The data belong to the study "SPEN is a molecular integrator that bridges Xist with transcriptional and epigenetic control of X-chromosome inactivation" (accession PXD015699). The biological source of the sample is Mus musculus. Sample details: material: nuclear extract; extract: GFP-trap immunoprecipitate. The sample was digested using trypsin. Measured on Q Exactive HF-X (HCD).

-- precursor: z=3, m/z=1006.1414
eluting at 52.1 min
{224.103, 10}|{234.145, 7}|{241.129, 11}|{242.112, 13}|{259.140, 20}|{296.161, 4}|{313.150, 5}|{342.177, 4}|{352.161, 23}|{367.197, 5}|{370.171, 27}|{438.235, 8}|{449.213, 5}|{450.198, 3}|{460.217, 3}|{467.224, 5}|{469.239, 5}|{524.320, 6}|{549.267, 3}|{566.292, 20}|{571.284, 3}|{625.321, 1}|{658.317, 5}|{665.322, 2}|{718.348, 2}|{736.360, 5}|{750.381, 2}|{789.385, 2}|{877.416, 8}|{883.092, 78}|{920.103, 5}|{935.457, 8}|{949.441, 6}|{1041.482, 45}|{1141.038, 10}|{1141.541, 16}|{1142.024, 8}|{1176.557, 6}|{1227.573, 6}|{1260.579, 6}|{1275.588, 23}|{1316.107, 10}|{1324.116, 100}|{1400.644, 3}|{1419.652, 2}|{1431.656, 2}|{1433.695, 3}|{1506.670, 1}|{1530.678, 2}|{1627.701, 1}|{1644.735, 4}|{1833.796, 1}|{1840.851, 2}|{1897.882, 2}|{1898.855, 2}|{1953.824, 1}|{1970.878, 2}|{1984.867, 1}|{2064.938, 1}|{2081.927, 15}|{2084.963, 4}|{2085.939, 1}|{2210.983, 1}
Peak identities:
m/z 234.145: y2
m/z 658.317: y6
m/z 571.284: y10^2+
m/z 1530.678: y13
m/z 1644.735: y14
m/z 1840.851: y16
m/z 1897.882: y17
m/z 949.441: y17^2+
m/z 2081.927: y19
m/z 1041.482: y19^2+
m/z 1141.038: y21^2+
m/z 1275.588: y24^2+
m/z 1324.116: y25^2+
m/z 1431.656: y27^2+
m/z 242.112: b3
m/z 370.171: b4
m/z 467.224: b5
m/z 665.322: b7
m/z 736.360: b8
m/z 935.457: b10
m/z 1176.557: b13
m/z 1627.701: y14-17
m/z 2064.938: y19-17
m/z 224.103: b3-18
m/z 352.161: b4-18
m/z 449.213: b5-18
m/z 450.198: b5-17
m/z 718.348: b8-18
m/z 789.385: b9-18
m/z 342.177: a4
m/z 296.161: internal PPT
m/z 313.150: internal PSQ
m/z 367.197: internal PPTA
m/z 438.235: internal PPTAA
m/z 469.239: internal PTAAQ
m/z 566.292: internal PPTAAQ
m/z 1141.541: y21^2+ isotope
Peptide: GPSQPPTAAQPSGPVNMEETRPEGGYFSK - very strong, 98%
Mods: none
Mass error: -0.3 ppm
Matched intensity: 68%
Backbone bonds with an ion: 14 of 28